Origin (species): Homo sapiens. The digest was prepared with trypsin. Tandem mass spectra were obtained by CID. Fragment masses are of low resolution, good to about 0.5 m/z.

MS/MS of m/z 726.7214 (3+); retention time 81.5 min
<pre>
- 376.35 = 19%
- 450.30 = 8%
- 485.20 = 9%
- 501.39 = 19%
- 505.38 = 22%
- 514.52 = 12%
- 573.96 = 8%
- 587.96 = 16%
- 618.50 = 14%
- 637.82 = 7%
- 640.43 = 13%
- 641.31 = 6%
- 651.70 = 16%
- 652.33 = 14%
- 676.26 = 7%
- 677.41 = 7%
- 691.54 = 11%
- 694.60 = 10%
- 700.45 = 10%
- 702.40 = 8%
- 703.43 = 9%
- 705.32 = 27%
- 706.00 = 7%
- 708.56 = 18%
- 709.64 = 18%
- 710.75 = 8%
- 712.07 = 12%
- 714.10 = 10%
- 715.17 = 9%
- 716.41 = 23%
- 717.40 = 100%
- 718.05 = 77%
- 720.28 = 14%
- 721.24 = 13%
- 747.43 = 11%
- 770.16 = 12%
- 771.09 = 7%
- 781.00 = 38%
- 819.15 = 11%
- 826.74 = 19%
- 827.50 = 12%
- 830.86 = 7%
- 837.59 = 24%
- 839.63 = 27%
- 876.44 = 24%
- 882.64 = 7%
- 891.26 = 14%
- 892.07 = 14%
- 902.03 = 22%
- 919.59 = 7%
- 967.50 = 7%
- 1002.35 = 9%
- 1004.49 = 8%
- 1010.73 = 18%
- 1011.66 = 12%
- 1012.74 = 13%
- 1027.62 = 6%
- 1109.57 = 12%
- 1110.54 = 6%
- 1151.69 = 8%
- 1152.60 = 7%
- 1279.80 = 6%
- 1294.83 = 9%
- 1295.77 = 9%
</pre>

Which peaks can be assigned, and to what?
376.35 (y1 +K[TMT6plex]), 505.38 (y2 +E), 618.50 (y3 +L), 747.43 (y4 +E), 876.44 (y5 +E), 1004.49 (y6 +Q), 1151.69 (y7 +F), 1279.80 (y8 +Q), 640.43 (y8++), 839.63 (y12++), 501.39 (b2 +[TMT6plex]-RD), 450.30 (b6++), 1027.62 (b7 +Q), 514.52 (b7++), 587.96 (b8++ +F), 716.41 (b10++ +QE), 781.00 (b11++ +E), 837.59 (b12++ +L), 902.03 (b13++ +E), 882.64 (b6-NH3), 1152.60 (y7 13C)

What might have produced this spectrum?
[TMT6plex]-RDPTAEQFQEELEK[TMT6plex]
Match confidence: secure, 99%